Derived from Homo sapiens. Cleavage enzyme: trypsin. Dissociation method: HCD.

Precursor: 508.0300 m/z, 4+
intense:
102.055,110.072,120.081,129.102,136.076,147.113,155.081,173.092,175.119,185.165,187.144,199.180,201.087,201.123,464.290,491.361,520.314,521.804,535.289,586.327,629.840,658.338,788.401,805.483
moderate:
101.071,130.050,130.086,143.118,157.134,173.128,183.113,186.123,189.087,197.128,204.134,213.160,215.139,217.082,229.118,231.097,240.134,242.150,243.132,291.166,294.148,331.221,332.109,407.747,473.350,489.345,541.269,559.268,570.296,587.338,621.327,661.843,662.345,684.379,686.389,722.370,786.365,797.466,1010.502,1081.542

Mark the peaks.
101.071 = imm Q | 102.055 = imm E | 173.092 = a2 | 175.119 = y1 | 201.087 = b2 | 331.221 = y2 | 332.109 = internal SED | 407.747 = y6²⁺ | 464.290 = y7²⁺ | 521.804 = y8²⁺ | 541.269 = b5-H2O | 559.268 = b5 | 586.327 = y9²⁺ | 621.327 = y10-NH3²⁺ | 629.840 = y10²⁺ | 658.338 = b6 | 684.379 = y5-NH3 | 686.389 = y11²⁺ | 797.466 = y6-NH3

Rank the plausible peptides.
AEKTEVLSEDLLQIERR, near certain

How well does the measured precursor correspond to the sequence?
Theoretical m/z = 508.0286, thus error = +2.8 ppm.

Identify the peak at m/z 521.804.
m/z 521.804 is assigned as y8²⁺, that is, the last 8 residues (DLLQIERR), charge 2+.

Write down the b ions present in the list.
b2, b5 and b6.

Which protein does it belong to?
Rho GTPase-activating protein 17 (ARHGAP17, Q68EM7), residues 19 to 35.